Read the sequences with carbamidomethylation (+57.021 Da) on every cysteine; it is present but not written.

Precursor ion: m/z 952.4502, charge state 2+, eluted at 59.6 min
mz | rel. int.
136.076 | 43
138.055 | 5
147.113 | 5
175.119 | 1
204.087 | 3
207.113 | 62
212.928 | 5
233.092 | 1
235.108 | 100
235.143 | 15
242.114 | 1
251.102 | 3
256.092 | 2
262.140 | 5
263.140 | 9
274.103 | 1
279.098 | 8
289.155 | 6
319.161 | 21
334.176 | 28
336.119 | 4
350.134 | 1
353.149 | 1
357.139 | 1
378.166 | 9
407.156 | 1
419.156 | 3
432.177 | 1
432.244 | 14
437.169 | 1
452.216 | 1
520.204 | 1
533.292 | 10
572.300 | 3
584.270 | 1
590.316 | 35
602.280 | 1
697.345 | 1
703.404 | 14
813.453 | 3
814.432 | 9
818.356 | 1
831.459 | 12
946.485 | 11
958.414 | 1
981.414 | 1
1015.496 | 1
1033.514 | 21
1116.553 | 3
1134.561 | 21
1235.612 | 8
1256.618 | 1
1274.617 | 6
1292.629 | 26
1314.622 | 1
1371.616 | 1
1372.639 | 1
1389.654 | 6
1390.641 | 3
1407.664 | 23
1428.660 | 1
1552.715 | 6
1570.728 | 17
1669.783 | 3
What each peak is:
mz,ion
147.113,y(1) +K
262.140,y(2) +D
319.161,y(3) +G
432.244,y(4) +L
533.292,y(5) +T
590.316,y(6) +G
703.404,y(7) +L
831.459,y(8) +Q
946.485,y(9) +D
1033.514,y(10) +S
1134.561,y(11) +T
1235.612,y(12) +T
1292.629,y(13) +G
1407.664,y(14) +D
1570.728,y(15) +Y
1669.783,y(16) +V
235.108,b(2) +AY
334.176,b(3) +V
958.414,b(9)
1371.616,b(13)
572.300,y(6)-H2O
813.453,y(8)-H2O
814.432,y(8)-NH3
1015.496,y(10)-H2O
1116.553,y(11)-H2O
1274.617,y(13)-H2O
1389.654,y(14)-H2O
1390.641,y(14)-NH3
1552.715,y(15)-H2O
207.113,a(2)
235.143,internal YV-CO
251.102,internal YD-CO
256.092,internal DGT-H2O
263.140,internal YV
274.103,internal DGT
279.098,internal YD
336.119,internal YDG
378.166,internal VYD
437.169,internal YDGT
136.076,imm Y
Best match: AYVYDGTTSDQLGTLGDK
Estimated confidence: 0.99
Mods: none
Molecular formula: C82H126N20O32
Theoretical neutral mass: 1902.8847 Da
Error: +0.6 ppm
Matched intensity: 93%
Bonds covered: 16 of 17
Order taken from the database: A1-Y2

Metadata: Derived from Dreissena polymorpha. The digestion used trypsin. The instrument used was Q Exactive HF.